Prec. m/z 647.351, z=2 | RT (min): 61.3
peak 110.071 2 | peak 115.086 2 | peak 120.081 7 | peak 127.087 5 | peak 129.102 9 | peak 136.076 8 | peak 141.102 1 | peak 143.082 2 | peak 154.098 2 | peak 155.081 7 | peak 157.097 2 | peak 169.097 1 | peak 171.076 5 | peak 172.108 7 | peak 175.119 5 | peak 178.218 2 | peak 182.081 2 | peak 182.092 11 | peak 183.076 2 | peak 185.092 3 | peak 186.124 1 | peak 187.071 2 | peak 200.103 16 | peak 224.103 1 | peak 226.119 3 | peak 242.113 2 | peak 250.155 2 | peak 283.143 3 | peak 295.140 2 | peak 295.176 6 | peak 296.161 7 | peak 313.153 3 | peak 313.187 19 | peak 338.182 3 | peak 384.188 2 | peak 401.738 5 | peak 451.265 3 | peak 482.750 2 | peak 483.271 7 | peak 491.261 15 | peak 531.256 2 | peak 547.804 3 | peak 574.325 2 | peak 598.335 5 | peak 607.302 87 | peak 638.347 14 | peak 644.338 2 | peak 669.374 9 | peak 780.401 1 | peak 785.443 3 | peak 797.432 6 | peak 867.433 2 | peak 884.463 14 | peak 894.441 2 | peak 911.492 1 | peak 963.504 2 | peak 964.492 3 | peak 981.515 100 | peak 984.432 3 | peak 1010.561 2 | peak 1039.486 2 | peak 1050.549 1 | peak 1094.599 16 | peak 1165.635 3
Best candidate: QALPSQAFIYR (0.99)
Theoretical neutral mass: 1292.6877 Da
Bonds covered: 10 of 10
Source protein: Constitutive coactivator of peroxisome proliferator-activated receptor gamma (FAM120B, Q96EK7)
Taxon: Homo sapiens
Neutral mass: 1292.687 Da
Order not shown by the fragments: none
Identified fragments:
175.119 → y1
338.182 → y2
451.265 → y3
598.335 → y4
669.374 → y5
797.432 → y6
884.463 → y7
981.515 → y8
491.261 → y8^2+
1094.599 → y9
547.804 → y9^2+
1165.635 → y10
200.103 → b2
313.187 → b3
780.401 → y6-NH3
867.433 → y7-NH3
963.504 → y8-H2O
964.492 → y8-NH3
482.750 → y8-NH3^2+
182.092 → b2-H2O
183.076 → b2-NH3
295.176 → b3-H2O
296.161 → b3-NH3
172.108 → a2
638.347 → parent-H2O^2+
157.097 → int PS-CO
185.092 → int PS
295.140 → int PSQ-H2O
313.153 → int PSQ
384.188 → int PSQA
531.256 → int PSQAF
644.338 → int PSQAFI
120.081 → imm(F)
136.076 → imm(Y)

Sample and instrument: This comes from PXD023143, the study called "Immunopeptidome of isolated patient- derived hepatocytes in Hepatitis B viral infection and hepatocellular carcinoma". The sample was sourced from Homo sapiens. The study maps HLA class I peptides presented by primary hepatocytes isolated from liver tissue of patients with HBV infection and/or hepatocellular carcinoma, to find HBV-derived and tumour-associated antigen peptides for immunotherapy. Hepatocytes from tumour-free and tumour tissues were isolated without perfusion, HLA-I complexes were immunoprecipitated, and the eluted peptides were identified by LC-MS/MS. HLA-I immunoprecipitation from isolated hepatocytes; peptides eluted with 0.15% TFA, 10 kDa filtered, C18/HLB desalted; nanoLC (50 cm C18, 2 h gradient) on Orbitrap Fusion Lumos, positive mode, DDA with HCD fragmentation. The peptides under study were measured in the absence of a protease digestion step. Spectra were recorded on Orbitrap Fusion Lumos using HCD fragmentation.